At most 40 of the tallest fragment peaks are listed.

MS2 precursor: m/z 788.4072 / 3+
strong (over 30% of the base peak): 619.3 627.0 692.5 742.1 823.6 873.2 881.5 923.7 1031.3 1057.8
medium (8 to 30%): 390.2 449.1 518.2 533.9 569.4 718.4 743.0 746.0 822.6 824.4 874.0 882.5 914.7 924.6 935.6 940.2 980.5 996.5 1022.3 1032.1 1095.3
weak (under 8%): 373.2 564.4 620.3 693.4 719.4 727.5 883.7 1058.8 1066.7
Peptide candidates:
  [+304.2071]-LEGFALMADMVYVTQSAGR (0.99)
Modifications: a TMTpro tag on the N-terminus
Formula: C98[13C]7H168N24[15N]2O31S2
Calculated monoisotopic mass: 2362.1986 Da
Explained intensity: 82%
Cleavages seen: 13 of 18
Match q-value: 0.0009
Protein: U5 small nuclear ribonucleoprotein 200 kDa helicase (SNRNP200, O75643)
Taxon: Homo sapiens
Peak labels: 390.2 is y4; 518.2 is y5; 619.3 is y6; 718.4 is y7; 881.5 is y8; 980.5 is y9; 822.6 is b5; 935.6 is b6; 533.9 is b7^2+; 569.4 is b8^2+; 627.0 is b9^2+; 692.5 is b10^2+; 742.1 is b11^2+; 823.6 is b12^2+; 873.2 is b13^2+; 923.7 is b14^2+; 1031.3 is b16^2+; 1095.3 is b18^2+; 373.2 is y4-NH3; 914.7 is b14-H2O^2+; 1057.8 is b17-H2O^2+; 620.3 is y6 isotope; 719.4 is y7 isotope; 882.5 is y8 isotope

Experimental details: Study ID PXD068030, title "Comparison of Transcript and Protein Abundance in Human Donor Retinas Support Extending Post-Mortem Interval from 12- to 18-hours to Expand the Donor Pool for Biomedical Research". Taxon: Homo sapiens. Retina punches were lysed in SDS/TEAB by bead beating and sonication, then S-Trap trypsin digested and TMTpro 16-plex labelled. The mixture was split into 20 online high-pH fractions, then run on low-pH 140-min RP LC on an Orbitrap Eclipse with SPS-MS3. Sample details: material: retina (macular punch inferior to fovea); mixed in multiplex: post-mortem interval 12 h and 18 h, 7 donors; fraction: high pH fraction 33% acetonitrile. Cleavage enzyme: trypsin. Tandem mass spectra were obtained on Orbitrap Eclipse by means of CID fragmentation. MS2 resolution: low (0.5 m/z tolerance).